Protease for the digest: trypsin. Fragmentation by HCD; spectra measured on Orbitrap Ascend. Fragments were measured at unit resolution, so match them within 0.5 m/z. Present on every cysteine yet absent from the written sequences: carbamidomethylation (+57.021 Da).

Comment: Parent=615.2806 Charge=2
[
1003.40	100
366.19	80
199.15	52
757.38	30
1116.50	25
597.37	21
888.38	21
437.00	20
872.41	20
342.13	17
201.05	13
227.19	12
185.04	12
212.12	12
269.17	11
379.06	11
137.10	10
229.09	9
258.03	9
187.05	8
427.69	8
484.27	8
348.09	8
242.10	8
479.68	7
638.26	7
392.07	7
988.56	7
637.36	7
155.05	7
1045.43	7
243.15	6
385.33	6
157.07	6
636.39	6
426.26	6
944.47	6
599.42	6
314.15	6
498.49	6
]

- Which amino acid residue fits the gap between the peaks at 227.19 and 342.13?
  The distance between the peaks is 114.94, which fits the residue mass of aspartate (D), 115.03.

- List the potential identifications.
  ILDMCCAPGGK(+8)
Estimated confidence: 99%

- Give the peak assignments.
  - 137.10: y1-H2O
- 155.05: y1
- 199.15: a2
- 212.12: y2
- 227.19: b2
- 269.17: y3
- 314.15: a3
- 342.13: b3
- 366.19: y4
- 379.06: y7²⁺
- 597.37: y6
- 757.38: y7
- 888.38: y8
- 1003.40: y9
- 1116.50: y10

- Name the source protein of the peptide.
  28S rRNA (cytosine(4447)-C(5))-methyltransferase (NOP2, P46087), residues 388 to 398.

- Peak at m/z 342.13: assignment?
  Peak at m/z 342.13, assigned b3: the first 3 residues (ILD), charge 1+.